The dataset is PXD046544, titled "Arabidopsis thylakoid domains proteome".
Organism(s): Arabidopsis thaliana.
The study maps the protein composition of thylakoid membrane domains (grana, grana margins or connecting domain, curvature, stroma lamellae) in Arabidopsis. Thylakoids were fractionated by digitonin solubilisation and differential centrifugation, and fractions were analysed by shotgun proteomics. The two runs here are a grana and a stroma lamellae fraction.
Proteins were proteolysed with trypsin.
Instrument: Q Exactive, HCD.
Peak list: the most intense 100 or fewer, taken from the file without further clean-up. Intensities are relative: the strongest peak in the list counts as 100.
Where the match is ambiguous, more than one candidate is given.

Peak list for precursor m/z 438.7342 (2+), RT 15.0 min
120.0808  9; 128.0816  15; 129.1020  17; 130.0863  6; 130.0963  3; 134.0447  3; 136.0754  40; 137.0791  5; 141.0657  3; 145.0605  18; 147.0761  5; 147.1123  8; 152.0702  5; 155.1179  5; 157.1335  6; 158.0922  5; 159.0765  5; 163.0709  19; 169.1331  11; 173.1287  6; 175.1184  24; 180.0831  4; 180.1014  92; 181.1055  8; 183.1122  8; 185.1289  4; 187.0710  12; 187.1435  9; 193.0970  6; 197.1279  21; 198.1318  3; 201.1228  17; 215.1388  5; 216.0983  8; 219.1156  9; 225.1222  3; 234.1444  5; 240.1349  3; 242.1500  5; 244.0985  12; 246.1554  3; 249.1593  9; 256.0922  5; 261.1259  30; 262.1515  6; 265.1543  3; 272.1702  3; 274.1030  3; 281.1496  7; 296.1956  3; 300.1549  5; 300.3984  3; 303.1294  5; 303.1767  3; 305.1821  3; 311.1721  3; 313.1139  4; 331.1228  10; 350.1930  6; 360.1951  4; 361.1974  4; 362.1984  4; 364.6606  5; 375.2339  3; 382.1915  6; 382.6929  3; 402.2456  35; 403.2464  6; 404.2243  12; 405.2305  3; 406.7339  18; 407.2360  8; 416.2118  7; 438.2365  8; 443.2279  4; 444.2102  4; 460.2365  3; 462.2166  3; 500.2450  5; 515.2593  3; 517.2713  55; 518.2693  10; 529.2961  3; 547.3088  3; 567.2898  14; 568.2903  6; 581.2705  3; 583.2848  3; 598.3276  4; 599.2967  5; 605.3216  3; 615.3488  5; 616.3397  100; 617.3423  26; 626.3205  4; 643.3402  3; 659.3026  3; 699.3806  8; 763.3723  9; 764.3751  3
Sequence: LM(ox)VN(deam)GVAR
Confidence in the match: 99%
Next best: n/a
Elemental formula: C36H65N11O12S
Theoretical neutral mass: 875.4535 Da
Precursor error: +0.4 ppm
Share of listed intensity explained: 39%
Measured neutral mass: 875.454 Da
Order taken from the database: G5-V6
Annotated peaks: 175.1184 [y1]; 246.1554 [y2]; 402.2456 [y4]; 517.2713 [y5]; 616.3397 [y6]; 763.3723 [y7]; 382.1915 [y7^2]; 261.1259 [b2]; 360.1951 [b3]; 158.0922 [y1-17]; 500.2450 [y5-17]; 699.3806 [y7-64]; 350.1930 [y7-64^2]; 197.1279 [b2-64]; 296.1956 [b3-64]; 406.7339 [precursor-64^2]; 198.1318 [b2-64 iso1]; 382.6929 [y7^2 iso1]; 403.2464 [y4 iso1]; 407.2360 [precursor-64^2 iso1]; 617.3423 [y6 iso1]; 764.3751 [y7 iso1]